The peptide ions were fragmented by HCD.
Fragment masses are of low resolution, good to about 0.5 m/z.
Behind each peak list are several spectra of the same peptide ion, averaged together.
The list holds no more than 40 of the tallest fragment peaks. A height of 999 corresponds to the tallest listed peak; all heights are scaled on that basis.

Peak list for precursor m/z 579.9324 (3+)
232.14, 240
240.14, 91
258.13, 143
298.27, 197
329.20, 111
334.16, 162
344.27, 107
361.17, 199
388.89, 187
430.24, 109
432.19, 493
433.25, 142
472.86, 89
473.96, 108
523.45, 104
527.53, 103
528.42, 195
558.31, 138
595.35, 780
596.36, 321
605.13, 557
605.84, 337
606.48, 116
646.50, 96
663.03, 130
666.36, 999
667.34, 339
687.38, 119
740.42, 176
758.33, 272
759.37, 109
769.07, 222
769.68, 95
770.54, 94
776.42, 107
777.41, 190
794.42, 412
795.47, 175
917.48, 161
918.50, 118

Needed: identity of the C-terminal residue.
R, that is, arginine.

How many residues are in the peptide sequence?
15 amino acid residues.

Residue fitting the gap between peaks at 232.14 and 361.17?
The gap equals 129.03 and corresponds to glutamate (E), which has a residue mass of 129.04.

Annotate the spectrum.
- 232.14: y2
- 298.27: y5(2+)
- 344.27: y3-NH3 or b6(2+)
- 361.17: y3
- 388.89: y7-H2O(2+)
- 430.24: b4
- 432.19: y4
- 433.25: y4 M+1
- 472.86: b8(2+)
- 558.31: b5
- 595.35: y5
- 596.36: y5 M+1
- 666.36: y6
- 667.34: y6 M+1
- 687.38: b6
- 758.33: b7
- 759.37: b7 M+1
- 776.42: y7-H2O
- 777.41: y7-NH3
- 794.42: y7
- 795.47: y7 M+1

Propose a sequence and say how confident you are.
TAEQQEAWQAYAEGR (confident)

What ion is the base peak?
The signal at m/z 666.36 is annotated y6: the last 6 residues (AYAEGR), charge 1+.

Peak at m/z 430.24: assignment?
At m/z 430.24: b4, corresponding to the first 4 residues (TAEQ), charge 1+.